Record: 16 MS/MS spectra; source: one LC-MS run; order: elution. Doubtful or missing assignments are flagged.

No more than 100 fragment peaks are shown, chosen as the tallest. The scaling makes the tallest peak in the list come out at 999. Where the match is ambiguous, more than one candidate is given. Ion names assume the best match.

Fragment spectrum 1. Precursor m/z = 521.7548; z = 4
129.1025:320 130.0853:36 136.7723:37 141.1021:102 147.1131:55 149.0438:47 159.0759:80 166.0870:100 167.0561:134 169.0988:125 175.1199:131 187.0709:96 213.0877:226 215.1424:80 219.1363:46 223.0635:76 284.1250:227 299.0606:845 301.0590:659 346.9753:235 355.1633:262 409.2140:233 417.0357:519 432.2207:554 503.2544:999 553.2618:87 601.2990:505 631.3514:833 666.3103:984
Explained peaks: 175.1199 (y1 +R), 432.2207 (y4 +GAE), 503.2544 (y5 +A), 631.3514 (y6 +K), 409.2140 (y8^2+ +AD), 666.3103 (y13^2+), 169.0988 (b2 +AP), 284.1250 (b3 +D), 355.1633 (b4 +A), 141.1021 (a2), 159.0759 (int(DA-CO)), 187.0709 (int(DA)), 213.0877 (int(PD))
Rank 1: APDAAGAAKAEQADADKAGAER (confidence 90%)
Error: -1.4 ppm; Matched intensity: 56%; From protein: Uncharacterized protein (CHLRE_16g688800v5, A8JBA3); Organism: Chlamydomonas reinhardtii; Neutral mass: 2082.990 Da

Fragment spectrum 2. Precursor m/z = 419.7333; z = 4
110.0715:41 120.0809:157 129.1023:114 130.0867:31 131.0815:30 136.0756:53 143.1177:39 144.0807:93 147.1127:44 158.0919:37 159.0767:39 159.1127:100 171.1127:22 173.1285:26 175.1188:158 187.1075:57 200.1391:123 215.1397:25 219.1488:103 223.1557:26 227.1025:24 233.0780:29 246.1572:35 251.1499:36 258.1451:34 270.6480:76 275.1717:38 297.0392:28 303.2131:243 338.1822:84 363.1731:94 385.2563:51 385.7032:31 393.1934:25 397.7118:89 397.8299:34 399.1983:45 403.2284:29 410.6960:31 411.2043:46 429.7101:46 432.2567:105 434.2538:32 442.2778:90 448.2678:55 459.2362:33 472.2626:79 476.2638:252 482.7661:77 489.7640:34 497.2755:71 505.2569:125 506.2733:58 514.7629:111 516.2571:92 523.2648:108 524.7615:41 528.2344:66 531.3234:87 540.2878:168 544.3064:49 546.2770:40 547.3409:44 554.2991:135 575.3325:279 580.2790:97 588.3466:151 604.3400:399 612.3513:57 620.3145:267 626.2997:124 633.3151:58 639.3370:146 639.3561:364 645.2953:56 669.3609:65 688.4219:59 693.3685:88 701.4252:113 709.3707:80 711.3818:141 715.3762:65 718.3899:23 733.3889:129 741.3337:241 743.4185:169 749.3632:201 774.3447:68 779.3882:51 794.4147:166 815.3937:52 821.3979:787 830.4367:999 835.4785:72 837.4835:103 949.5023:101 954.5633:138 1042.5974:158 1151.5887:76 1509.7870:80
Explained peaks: 175.1188 (y1 +R), 303.2131 (y2 +K), 604.3400 (y5 +SVD), 830.4367 (y7 +PE), 1042.5974 (y9 +VL), 159.0767 (b2 +AS), 733.3889 (b7), 472.2626 (b9^2+ +LP), 158.0919 (y1-NH3), 794.4147 (y14-NH3^2+), 715.3762 (b7-H2O), 131.0815 (a2), 476.2638 (int(PQHI)), 575.3325 (int(PQHIV)), 110.0715 (Imm-H)
Rank 1: ASPQHIVLPESVDKR (confidence 99%)
Error: -0.7 ppm; Matched intensity: 29%; From protein: Phosphate acetyltransferase (CHLRE_17g699000v5, A0A2K3CNT9); Organism: Chlamydomonas reinhardtii; Neutral mass: 1674.904 Da

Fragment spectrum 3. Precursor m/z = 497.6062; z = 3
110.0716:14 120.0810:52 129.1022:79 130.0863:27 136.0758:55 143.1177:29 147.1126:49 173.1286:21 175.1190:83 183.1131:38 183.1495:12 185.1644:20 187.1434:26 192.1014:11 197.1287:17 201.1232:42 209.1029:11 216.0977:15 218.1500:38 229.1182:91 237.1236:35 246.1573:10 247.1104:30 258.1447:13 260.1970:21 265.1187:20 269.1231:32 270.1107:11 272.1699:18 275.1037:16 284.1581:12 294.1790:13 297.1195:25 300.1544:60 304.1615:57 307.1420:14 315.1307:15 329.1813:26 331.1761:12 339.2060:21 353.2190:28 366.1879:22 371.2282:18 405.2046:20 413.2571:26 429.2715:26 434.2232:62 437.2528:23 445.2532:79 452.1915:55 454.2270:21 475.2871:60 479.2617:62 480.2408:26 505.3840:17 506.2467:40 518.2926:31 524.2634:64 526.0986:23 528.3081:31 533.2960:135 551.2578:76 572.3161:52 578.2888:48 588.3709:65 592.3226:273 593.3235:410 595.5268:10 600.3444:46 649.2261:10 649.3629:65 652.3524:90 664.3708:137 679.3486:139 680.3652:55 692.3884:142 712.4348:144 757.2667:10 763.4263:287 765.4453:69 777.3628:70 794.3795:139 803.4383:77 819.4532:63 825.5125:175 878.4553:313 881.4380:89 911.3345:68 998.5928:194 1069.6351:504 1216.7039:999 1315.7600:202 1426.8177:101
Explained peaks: no ion series assigned
Rank 1: unassigned
Neutral mass: 1489.797 Da

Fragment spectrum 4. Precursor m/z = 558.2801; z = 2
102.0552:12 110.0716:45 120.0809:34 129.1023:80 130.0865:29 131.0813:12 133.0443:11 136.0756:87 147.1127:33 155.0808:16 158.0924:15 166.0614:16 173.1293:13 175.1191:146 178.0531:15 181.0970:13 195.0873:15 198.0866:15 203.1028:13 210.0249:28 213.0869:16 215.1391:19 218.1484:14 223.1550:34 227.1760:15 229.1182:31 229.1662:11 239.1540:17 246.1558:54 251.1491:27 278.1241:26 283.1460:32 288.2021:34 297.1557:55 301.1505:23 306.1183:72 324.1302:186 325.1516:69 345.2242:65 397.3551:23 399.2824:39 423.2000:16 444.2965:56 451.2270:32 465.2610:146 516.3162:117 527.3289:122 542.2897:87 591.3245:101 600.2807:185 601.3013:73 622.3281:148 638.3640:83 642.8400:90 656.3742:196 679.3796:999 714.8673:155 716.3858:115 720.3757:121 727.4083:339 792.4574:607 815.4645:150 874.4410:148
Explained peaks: 175.1191 (y1 +R), 246.1558 (y2 +A), 345.2242 (y3 +V), 444.2965 (y4 +V), 591.3245 (y5 +M[Oxidation]), 720.3757 (y6 +E), 325.1516 (b3 +[Gln->pyro-Glu]-QNV), 158.0924 (y1-NH3), 527.3289 (y5-CH4SO), 656.3742 (y6-CH4SO), 727.4083 (y7-CH4SO), 198.0866 (a2), 297.1557 (a3), 102.0552 (Imm-E)
Rank 1: [Gln->pyro-Glu]-QNVAEM[Oxidation]VVAR (confidence 90%)
Error: +1.4 ppm; Matched intensity: 24%; From protein: Uncharacterized protein (CHLRE_11g477850v5, A0A2K3D8G2); Organism: Chlamydomonas reinhardtii; Neutral mass: 1114.546 Da

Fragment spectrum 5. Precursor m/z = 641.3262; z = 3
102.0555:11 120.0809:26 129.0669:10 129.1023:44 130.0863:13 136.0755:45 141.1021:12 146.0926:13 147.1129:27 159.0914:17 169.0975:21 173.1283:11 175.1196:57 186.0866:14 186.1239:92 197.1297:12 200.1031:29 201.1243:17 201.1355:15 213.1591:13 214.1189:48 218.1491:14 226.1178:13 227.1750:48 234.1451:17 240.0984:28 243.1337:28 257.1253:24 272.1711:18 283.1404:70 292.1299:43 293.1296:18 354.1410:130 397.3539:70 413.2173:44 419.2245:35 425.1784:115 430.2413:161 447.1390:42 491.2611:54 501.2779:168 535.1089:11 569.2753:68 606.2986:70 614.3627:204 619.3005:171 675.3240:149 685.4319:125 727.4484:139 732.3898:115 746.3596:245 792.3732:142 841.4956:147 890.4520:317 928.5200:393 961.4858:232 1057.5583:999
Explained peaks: 147.1129 (y1 +K), 234.1451 (y2 +S), 419.2245 (y4 +NA), 619.3005 (y6 +EA), 732.3898 (y7 +L), 890.4520 (y9 +SA), 214.1189 (b2 +NV), 129.1023 (y1-H2O), 130.0863 (y1-NH3), 746.3596 (y14-NH3^2+), 283.1404 (b3-H2O), 186.1239 (a2), 961.4858 (prec^2+), 257.1253 (int(ANA)), 102.0555 (Imm-E), 136.0755 (Imm-Y)
Rank 1: NVSIYQQQASALEANASK (confidence 90%)
Error: +1.4 ppm; Matched intensity: 29%; Neutral mass: 1920.957 Da

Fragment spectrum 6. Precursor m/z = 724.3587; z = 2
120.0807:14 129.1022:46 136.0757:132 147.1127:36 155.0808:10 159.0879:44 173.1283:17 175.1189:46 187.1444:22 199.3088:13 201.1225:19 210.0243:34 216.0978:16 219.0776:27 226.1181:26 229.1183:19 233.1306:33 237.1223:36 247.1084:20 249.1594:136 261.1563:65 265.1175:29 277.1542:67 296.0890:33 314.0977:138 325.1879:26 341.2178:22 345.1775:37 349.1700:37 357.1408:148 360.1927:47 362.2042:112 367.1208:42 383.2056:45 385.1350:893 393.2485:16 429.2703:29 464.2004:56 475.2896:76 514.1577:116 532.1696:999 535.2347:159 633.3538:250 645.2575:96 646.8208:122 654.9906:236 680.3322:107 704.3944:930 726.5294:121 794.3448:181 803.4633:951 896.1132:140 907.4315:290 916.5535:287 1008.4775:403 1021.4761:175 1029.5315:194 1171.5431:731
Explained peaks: 147.1127 (y1 +K), 261.1563 (y2 +N), 362.2042 (y3 +T), 475.2896 (y4 +L), 633.3538 (y6 +GT), 704.3944 (y7 +A), 803.4633 (y8 +V), 916.5535 (y9 +I), 314.0977 (b3 +[Gln->pyro-Glu]-QSD), 385.1350 (b4 +A), 532.1696 (b5 +M[Oxidation]), 645.2575 (b6 +I), 129.1022 (y1-H2O), 345.1775 (y3-NH3), 296.0890 (b3-H2O), 367.1208 (b4-H2O), 514.1577 (b5-H2O), 357.1408 (a4), 216.0978 (int(TN)), 341.2178 (int(IVAG)), 360.1927 (int(M[Oxidation]IV))
Rank 1: [Gln->pyro-Glu]-QSDAM[Oxidation]IVAGTLTNK (confidence 99%)
Error: +0.3 ppm; Matched intensity: 58%; From protein: NADH:ubiquinone oxidoreductase subunit 10 (CHLRE_12g492300v5, Q6V9B0); Organism: Chlamydomonas reinhardtii; Neutral mass: 1446.703 Da

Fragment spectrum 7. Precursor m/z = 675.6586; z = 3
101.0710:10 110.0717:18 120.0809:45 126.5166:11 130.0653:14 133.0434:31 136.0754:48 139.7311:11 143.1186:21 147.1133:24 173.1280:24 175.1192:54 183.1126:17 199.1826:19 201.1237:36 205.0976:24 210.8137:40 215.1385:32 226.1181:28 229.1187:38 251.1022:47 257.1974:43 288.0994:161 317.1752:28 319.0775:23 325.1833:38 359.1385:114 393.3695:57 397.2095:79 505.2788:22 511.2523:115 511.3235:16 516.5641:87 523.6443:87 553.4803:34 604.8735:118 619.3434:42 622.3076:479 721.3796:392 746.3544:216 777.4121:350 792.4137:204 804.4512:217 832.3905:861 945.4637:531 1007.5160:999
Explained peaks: 147.1133 (y1 +K), 397.2095 (y3 +SY), 511.2523 (y4 +N), 832.3905 (y7 +SAY), 945.4637 (y8 +L), 622.3076 (b6), 721.3796 (b7 +V), 792.4137 (b8 +A), 173.1280 (int(LS-CO)), 183.1126 (int(LS-H2O)), 201.1237 (int(LS)), 251.1022 (int(SY)), 110.0717 (Imm-H), 133.0434 (Imm-C(cam)), 136.0754 (Imm-Y)
Rank 1: VHGAAWVAC[Carbamidomethyl]GALSAYNSYK (confidence 90%)
Error: -1.7 ppm; Matched intensity: 49%; From protein: Uncharacterized protein (CHLRE_07g349200v5, A0A2K3DL49); Organism: Chlamydomonas reinhardtii; Neutral mass: 2023.954 Da

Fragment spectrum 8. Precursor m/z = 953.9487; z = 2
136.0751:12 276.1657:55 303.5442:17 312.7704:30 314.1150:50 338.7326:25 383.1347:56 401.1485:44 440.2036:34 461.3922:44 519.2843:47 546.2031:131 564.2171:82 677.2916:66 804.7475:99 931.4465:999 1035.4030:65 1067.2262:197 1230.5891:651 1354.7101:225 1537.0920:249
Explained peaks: 276.1657 (y2 +TR), 519.2843 (y4 +KD), 931.4465 (y8), 1230.5891 (y11 +DAI), 314.1150 (b3 +[Gln->pyro-Glu]-QAM), 401.1485 (b4 +S), 564.2171 (b5 +Y), 677.2916 (b6 +I), 383.1347 (b4-H2O), 546.2031 (b5-H2O), 136.0751 (Imm-Y)
Rank 1: [Gln->pyro-Glu]-QAMSYIDAIPAEDKDTR (confidence 90%)
Error: +2.6 ppm; Matched intensity: 69%; From protein: PCI domain-containing protein (CHLRE_14g632775v5, A0A2K3CYU3); Organism: Chlamydomonas reinhardtii; Neutral mass: 1905.883 Da

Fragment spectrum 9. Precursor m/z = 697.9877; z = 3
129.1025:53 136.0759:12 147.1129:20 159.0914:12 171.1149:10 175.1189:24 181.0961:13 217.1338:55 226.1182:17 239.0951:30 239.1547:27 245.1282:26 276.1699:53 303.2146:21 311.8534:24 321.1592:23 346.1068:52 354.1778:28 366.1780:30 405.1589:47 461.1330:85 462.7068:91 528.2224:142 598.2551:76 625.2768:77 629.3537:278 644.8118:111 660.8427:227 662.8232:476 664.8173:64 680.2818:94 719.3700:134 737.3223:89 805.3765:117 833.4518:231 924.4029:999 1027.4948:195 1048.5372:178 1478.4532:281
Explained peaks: 147.1129 (y1 +K), 680.2818 (y5), 924.4029 (y7 +PF), 462.7068 (y7^2+), 226.1182 (b3 +AGP), 528.2224 (b6 +AC[Carbamidomethyl]A), 625.2768 (b7 +P), 129.1025 (y1-H2O), 805.3765 (b9-H2O), 405.1589 (int(PFC[Carbamidomethyl]))
Rank 1: AGPAC[Carbamidomethyl]APPTTPFPFC[Carbamidomethyl]VC[Carbamidomethyl]NK (confidence 90%)
Error: +1.7 ppm; Matched intensity: 37%; Neutral mass: 2090.941 Da

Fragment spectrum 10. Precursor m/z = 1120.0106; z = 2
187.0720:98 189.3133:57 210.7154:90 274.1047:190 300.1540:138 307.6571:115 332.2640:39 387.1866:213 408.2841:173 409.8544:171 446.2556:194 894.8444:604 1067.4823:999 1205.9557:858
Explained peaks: 1067.4823 (y9), 187.0720 (b2 +GE), 300.1540 (b3 +L), 387.1866 (b4 +S), 274.1047 (int(SAD))
Rank 1: GELSADVLEEEDGEYVDLEK (confidence 60%)
Neutral mass: 2238.007 Da

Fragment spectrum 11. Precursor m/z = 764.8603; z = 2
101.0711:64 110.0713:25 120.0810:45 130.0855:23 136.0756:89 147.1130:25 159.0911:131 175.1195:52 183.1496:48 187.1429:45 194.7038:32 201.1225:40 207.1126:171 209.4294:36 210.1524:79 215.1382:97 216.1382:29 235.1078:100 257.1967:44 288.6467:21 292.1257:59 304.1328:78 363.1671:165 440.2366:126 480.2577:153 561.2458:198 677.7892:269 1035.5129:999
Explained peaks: 147.1130 (y1 +K), 480.2577 (y3 +FW), 1035.5129 (y8), 235.1078 (b2 +AY), 363.1671 (b3 +Q), 130.0855 (y1-NH3), 207.1126 (a2), 201.1225 (int(TV)), 101.0711 (Imm-Q), 120.0810 (Imm-F), 136.0756 (Imm-Y), 159.0911 (Imm-W)
Rank 1: AYQMPETVEFWK (confidence 90%)
Error: -0.5 ppm; Matched intensity: 62%; From protein: Clathrin heavy chain (CHLRE_02g101400v5, A0A2K3E2B8); Organism: Chlamydomonas reinhardtii; Neutral mass: 1527.706 Da

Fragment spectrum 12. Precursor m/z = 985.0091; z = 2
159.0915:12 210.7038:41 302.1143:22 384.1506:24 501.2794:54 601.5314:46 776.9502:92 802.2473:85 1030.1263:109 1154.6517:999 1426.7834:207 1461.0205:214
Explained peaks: 501.2794 (y5), 1154.6517 (y12), 1426.7834 (y15 +NSA), 302.1143 (int(DW)), 159.0915 (Imm-W)
Rank 1: GADWLNSAPLTLTGAPASAR (confidence 60%)
Neutral mass: 1968.004 Da

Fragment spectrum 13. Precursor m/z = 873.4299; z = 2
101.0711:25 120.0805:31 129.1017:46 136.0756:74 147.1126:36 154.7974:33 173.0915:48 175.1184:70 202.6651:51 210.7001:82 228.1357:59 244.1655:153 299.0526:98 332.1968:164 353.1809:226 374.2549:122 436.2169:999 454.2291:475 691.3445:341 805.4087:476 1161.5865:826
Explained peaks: 147.1126 (y1 +K), 244.1655 (y2 +P), 691.3445 (y6), 1161.5865 (y11), 353.1809 (b3 +[Gln->pyro-Glu]-QIQ), 454.2291 (b4 +T), 129.1017 (y1-H2O), 436.2169 (b4-H2O), 228.1357 (int(LN)), 101.0711 (Imm-Q), 120.0805 (Imm-F)
Rank 1: [Gln->pyro-Glu]-QIQTMAQASLNGFEPK (confidence 90%)
Error: -0.1 ppm; Matched intensity: 73%; Neutral mass: 1744.845 Da

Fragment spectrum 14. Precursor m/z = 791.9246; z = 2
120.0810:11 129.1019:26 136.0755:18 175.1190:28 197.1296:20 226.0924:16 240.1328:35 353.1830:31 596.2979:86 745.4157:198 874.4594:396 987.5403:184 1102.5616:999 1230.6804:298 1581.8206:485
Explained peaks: 175.1190 (y1 +R), 745.4157 (y7), 874.4594 (y8 +E), 987.5403 (y9 +L), 1102.5616 (y10 +D), 1230.6804 (y11 +K), 353.1830 (b3 +[Gln->pyro-Glu]-QIQ), 596.2979 (b5 +KD), 197.1296 (a2)
Rank 1: [Gln->pyro-Glu]-QIQKDLEGISEALR (confidence 90%)
Error: -1.0 ppm; Matched intensity: 79%; From protein: peptidylprolyl isomerase (CHLRE_03g189800v5, A8IRU6); Organism: Chlamydomonas reinhardtii; Neutral mass: 1581.835 Da

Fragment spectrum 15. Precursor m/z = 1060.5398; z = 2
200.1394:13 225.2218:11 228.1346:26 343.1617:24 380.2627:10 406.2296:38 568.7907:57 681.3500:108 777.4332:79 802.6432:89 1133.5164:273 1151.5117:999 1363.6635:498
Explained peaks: 406.2296 (y4), 681.3500 (y7 +GAF), 1151.5117 (y11), 1363.6635 (y13 +LV), 228.1346 (b2 +NL), 343.1617 (b3 +D), 1133.5164 (y11-H2O), 200.1394 (a2)
Rank 1: NLDLTSILVPEEDGAFTGTK (confidence 90%)
Error: -1.6 ppm; Matched intensity: 89%; From protein: Pyruvate kinase (CHLRE_06g280950v5, A0A2K3DPM5); Organism: Chlamydomonas reinhardtii; Neutral mass: 2119.065 Da

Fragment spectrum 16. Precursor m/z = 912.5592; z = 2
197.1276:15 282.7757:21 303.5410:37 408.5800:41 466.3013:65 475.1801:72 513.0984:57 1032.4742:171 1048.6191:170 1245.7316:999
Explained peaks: 1245.7316 (y11), 466.3013 (b5), 197.1276 (int(PV))
Rank 1: LPVVGLPTPIPIPNLQR (confidence 60%)
Neutral mass: 1823.104 Da

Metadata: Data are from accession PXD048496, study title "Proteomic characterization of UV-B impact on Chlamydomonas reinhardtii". The sample analysed here came from Chlamydomonas reinhardtii. Cells disrupted with glass beads; membrane-enriched pellet solubilized in SDS/Laemmli, stacked in NuPAGE gel, in-gel trypsin digestion; nanoLC-MS/MS on a C18 column with 120-min gradient, Q Exactive HF, label-free. The sample: material: cells, membrane-enriched pellet; treatment: UV-B; time: 16 h; medium: High Salt Medium. The digestion used trypsin. The instrument in this experiment was Q Exactive HF.